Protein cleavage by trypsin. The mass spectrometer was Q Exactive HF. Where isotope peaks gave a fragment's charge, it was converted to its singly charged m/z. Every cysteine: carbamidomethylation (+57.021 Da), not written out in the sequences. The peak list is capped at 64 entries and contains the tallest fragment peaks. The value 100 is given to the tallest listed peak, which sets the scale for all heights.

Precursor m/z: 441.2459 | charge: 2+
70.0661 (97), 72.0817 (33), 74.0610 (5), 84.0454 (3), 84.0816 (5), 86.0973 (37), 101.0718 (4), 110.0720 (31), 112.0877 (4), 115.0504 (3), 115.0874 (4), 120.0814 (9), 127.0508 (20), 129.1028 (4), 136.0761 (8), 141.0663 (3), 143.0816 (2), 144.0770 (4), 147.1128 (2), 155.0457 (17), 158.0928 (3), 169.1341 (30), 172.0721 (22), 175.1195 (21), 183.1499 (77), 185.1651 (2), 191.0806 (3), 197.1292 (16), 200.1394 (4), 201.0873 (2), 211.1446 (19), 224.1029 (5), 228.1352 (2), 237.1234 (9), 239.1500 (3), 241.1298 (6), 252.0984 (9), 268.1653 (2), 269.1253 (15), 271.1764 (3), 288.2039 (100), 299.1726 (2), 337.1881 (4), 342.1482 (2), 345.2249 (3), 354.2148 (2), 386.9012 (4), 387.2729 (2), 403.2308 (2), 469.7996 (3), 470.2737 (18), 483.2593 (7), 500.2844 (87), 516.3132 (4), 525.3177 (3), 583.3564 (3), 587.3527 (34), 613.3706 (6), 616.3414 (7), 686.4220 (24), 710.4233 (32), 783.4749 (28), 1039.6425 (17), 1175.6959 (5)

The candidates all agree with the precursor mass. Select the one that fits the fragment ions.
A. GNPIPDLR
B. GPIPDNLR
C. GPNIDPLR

Option A.

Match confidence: 99%
Annotation: y1 175.1195; y2 288.2039; y3 403.2308; y4 500.2844; y5 613.3706; y6 710.4233; b2 172.0721; b3 269.1253; y1-17 158.0928; y2-17 271.1764; y4-17 483.2593; b2-17 155.0457; b3-17 252.0984; a2 144.0770; a3 241.1298; int(PI-28) 183.1499; int(PI) 211.1446; imm(P) 70.0661; imm(L/I) 86.0973; imm(R-17) 112.0877